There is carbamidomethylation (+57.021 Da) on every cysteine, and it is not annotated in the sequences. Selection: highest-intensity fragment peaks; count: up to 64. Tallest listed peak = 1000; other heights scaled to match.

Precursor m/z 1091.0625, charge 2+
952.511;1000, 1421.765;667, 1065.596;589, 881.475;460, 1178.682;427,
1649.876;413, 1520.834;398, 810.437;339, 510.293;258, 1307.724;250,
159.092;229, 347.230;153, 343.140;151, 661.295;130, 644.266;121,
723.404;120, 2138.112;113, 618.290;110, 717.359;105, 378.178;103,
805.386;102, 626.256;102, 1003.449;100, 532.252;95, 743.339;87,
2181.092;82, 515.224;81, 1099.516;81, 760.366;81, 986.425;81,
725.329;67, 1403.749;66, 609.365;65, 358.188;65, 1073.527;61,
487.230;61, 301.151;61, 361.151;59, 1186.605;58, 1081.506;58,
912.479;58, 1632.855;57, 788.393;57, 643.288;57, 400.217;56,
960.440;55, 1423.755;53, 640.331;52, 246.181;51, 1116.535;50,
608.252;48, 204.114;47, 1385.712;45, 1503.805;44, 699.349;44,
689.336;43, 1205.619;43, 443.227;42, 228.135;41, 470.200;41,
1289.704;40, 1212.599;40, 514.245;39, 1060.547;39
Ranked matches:
* SSWK(carb)EVNELIAASNVYTVK (90%)
PTMs: carbamylation on K4
Formula: C97H153N25O32
Calculated mass: 2180.1113 Da
Intensity explained: 81%
Bond coverage: 15 of 18
Measured neutral mass: 2180.110 Da
Order taken from the database: S1-W3, V18-K19
Peak identities:
159.092  immonium W
246.181  y2
301.151  int(K(carb)E)
343.140  b3-18
347.230  y3
358.188  int(WK(carb))
361.151  b3
400.217  int(K(carb)EV)
487.230  int(WK(carb)E)
510.293  y4
514.245  b4-18
515.224  b4-17
532.252  b4
609.365  y5
643.288  b5-18
644.266  b5-17
661.295  b5
723.404  y6
743.339  b6-17
760.366  b6
810.437  y7
881.475  y8
952.511  y9
986.425  b8-17
1003.449  b8
1065.596  y10
1099.516  b9-17
1116.535  b9
1178.682  y11
1212.599  b10-17
1289.704  y12-18
1307.724  y12
1403.749  y13-18
1421.765  y13
1503.805  y14-17
1520.834  y14
1632.855  y15-17
1649.876  y15

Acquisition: Source species: Enterobacter cloacae. The sample: strain: ATCC 23355; material: cell lysate; extract: streptavidin enrichment of click-labelled proteins. The digestion used trypsin. The instrument in this experiment was Q Exactive Plus. The peak lists were processed by MaxQuant, which moves fragments of known charge to their 1+ m/z.